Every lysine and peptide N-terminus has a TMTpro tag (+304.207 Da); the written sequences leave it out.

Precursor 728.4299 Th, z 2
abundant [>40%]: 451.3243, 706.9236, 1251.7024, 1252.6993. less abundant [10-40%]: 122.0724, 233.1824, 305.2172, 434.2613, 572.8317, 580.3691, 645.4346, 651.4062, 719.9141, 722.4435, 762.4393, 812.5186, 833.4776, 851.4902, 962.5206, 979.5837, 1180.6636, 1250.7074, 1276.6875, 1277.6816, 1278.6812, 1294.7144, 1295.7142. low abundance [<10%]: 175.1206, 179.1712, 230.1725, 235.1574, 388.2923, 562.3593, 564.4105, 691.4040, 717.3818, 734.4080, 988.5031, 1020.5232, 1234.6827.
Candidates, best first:
1. TRENAEK (99%)
Elemental formula: C49[13C]14H108N14[15N]4O20 | Error: +7.8 ppm | Explained intensity: 17% | Bonds covered: 3 of 6 | Organism: Mus musculus | Neutral mass: 1454.845 Da
Peaks accounted for:
* 305.2172 = cleaved tag
* 451.3243 = y1
* 562.3593 = y2-H2O
* 580.3691 = y2
* 651.4062 = y3
* 719.9141 = parent-NH3++
* 988.5031 = b6-NH3

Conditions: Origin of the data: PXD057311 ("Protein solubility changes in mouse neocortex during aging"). The specimen is from Mus musculus. Sample conditions: run type: fraction series; material: neocortex; fraction: basic pH fraction 30. Proteolytic enzyme: trypsin. Spectra were recorded on Orbitrap Exploris 480 using HCD fragmentation.